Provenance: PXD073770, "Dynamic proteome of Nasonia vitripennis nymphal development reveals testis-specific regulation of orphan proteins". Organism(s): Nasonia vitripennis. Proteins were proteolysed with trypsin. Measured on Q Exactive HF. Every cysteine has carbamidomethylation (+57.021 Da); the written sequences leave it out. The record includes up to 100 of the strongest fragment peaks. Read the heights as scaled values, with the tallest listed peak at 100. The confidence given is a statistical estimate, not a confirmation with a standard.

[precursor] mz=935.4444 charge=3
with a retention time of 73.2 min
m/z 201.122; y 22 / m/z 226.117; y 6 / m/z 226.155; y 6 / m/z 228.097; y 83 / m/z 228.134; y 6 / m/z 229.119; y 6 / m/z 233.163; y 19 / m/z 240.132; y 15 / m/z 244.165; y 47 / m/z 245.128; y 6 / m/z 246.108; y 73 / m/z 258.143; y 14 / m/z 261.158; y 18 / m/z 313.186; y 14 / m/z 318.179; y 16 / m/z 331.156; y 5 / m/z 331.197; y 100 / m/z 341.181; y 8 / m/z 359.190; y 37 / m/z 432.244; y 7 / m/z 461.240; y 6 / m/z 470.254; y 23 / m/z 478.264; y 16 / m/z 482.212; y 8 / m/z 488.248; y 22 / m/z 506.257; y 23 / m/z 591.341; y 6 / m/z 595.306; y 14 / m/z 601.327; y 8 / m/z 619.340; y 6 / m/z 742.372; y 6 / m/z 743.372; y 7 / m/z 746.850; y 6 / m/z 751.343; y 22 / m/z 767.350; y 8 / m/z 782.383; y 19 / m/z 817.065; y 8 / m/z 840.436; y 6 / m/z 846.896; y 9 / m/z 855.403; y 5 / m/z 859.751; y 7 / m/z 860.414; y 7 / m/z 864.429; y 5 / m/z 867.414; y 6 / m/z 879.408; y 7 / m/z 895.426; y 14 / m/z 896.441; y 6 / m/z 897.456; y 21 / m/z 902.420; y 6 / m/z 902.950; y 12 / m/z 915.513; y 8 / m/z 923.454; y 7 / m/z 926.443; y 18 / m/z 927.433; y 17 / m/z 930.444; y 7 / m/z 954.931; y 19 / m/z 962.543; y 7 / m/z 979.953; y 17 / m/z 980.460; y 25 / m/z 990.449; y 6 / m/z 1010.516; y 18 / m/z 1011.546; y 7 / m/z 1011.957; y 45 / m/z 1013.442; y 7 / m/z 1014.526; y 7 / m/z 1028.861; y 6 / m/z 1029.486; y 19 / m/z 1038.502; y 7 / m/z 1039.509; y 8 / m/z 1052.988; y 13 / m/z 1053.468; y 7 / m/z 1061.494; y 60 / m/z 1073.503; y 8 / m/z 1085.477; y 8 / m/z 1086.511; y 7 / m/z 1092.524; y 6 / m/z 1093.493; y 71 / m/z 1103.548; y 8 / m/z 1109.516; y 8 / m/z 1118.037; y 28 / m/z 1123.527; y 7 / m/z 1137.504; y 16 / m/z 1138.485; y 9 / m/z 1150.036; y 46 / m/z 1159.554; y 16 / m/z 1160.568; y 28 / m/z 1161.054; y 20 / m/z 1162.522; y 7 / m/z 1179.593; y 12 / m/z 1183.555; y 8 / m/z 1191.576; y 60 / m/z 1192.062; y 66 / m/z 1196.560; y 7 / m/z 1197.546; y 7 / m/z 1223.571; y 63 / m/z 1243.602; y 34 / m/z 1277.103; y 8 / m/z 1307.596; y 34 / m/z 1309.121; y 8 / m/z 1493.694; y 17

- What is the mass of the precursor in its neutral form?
  Evaluating 3 × (m/z − 1.00728) gives 2803.311 Da.

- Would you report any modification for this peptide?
  Yes, the peptide bears oxidation on M17 and oxidation on M19.

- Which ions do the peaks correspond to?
  244.165 -> y_2 +PK | 331.197 -> y_3 +S | 432.244 -> y_4 +T | 595.306 -> y_5 +Y | 742.372 -> y_6 +F | 990.449 -> y_8 +TM[Oxidation] | 1137.504 -> y_9 +M[Oxidation] | 1307.596 -> y_11 +GL | 746.850 -> y_13(2+) +GK | 782.383 -> y_14(2+) +A | 846.896 -> y_15(2+) +E | 954.931 -> y_17(2+) +SE | 1011.957 -> y_18(2+) +N | 1093.493 -> y_19(2+) +Y | 1150.036 -> y_20(2+) +L | 1223.571 -> y_21(2+) +F | 246.108 -> b_3 +TSG | 359.190 -> b_4 +I | 506.257 -> b_5 +F | 619.340 -> b_6 +L | 896.441 -> b_8 +YN | 226.155 -> y_2-H2O | 313.186 -> y_3-H2O | 1243.602 -> y_11-CH4SO | 902.420 -> y_16-H2O(2+) | 979.953 -> y_18-CH4SO(2+) | 1061.494 -> y_19-CH4SO(2+) | 1118.037 -> y_20-CH4SO(2+) | 228.097 -> b_3-H2O | 341.181 -> b_4-H2O | 488.248 -> b_5-H2O | 601.327 -> b_6-H2O | 879.408 -> b_8-NH3 | 478.264 -> a_5 | 233.163 -> internal IF-CO | 240.132 -> internal SGI-H2O | 258.143 -> internal SGI | 261.158 -> internal IF | 318.179 -> internal GIF | 980.460 -> y_18-CH4SO(2+) isotope

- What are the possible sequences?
  TSGIFLYNSEEAGKGLM[Oxidation]TM[Oxidation]FYTSPK (confidence 99%)